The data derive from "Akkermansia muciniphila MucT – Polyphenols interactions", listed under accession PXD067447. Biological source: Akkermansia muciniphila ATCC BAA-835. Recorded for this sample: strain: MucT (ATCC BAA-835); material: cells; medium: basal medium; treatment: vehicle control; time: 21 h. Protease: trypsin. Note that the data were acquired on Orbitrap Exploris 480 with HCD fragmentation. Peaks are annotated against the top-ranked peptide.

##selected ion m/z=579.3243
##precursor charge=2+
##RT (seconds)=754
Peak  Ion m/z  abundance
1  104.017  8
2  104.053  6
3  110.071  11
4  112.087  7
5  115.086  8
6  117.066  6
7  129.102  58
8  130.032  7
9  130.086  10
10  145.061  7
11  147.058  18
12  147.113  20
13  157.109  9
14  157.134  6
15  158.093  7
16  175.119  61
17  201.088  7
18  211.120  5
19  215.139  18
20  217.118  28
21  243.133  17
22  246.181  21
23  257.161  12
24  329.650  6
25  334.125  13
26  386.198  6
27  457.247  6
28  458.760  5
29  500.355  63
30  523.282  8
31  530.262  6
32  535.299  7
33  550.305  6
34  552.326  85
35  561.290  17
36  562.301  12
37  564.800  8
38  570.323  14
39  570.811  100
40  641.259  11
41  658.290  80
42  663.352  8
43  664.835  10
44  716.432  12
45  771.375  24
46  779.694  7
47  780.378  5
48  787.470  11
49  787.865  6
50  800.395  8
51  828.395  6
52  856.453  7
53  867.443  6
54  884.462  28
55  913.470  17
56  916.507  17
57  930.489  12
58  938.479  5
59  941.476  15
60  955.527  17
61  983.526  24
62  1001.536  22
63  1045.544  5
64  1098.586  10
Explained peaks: y1 = 175.119, y4 = 500.355, y9 = 1001.536, b6 = 658.290, b6++ = 329.650, b7 = 771.375, b8 = 884.462, b9 = 983.526, y1-H2O = 157.109, y1-NH3 = 158.093, y2-NH3 = 257.161, y8-NH3 = 913.470, b2-NH3 = 211.120, b6-NH3 = 641.259, a9 = 955.527, parent-H2O++ = 570.323, parent-NH3++ = 570.811, R-NH3 immonium = 112.087
Top hit: RASNNDLLVR, 0.99
Chemical formula: C47H84N18O16
Bond coverage: 5 of 9
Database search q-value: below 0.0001
Order not shown by the fragments: A2-D6